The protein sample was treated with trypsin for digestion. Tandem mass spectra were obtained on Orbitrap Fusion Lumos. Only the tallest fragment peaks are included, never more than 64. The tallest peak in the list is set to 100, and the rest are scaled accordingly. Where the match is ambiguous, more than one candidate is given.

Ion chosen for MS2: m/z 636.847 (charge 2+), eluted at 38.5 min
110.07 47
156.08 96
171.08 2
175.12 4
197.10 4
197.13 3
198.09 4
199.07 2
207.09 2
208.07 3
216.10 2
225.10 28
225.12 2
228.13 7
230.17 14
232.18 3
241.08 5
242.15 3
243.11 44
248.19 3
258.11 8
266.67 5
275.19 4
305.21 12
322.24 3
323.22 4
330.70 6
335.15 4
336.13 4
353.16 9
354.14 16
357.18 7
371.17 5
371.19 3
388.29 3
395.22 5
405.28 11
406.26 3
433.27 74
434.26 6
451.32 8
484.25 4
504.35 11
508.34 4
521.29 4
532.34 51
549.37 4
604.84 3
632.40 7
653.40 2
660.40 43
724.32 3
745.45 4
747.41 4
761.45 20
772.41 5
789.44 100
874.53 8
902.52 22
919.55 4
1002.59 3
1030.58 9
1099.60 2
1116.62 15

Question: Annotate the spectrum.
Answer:
- y1 +H, 156.08
- y2 +S, 243.11
- y3 +Q, 371.17
- y4 +I, 484.25
- b1 +[+304.2071]-Q, 433.27
- b2 +V, 532.34
- b3 +Q, 660.40
- b4 +E, 789.44
- b5 +I, 902.52
- b6 +Q, 1030.58
- y2-H2O, 225.10
- y3-H2O, 353.16
- y3-NH3, 354.14
- y6-NH3, 724.32
- b4-NH3, 772.41
- b7-H2O, 1099.60
- a1, 405.28
- a2, 504.35
- a3, 632.40
- a4, 761.45
- a5, 874.53
- a6, 1002.59
- int(QS-H2O), 198.09
- int(QS), 216.10
- int(VQ), 228.13
- int(IQ), 242.15
- int(QE), 258.11
- int(VQE), 357.18
- int(QEI), 371.19
- imm(H), 110.07
- intact tag, 305.21

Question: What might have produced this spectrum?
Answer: [+304.2071]-QVQEIQSH
Chance of being right: 0.99

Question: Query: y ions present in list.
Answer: y1, y2, y3 and y4.

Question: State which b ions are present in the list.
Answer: b1, b2, b3, b4, b5 and b6.

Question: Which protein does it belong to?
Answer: Golgi SNAP receptor complex member 2 (Gosr2, O35166), residues 11 to 18.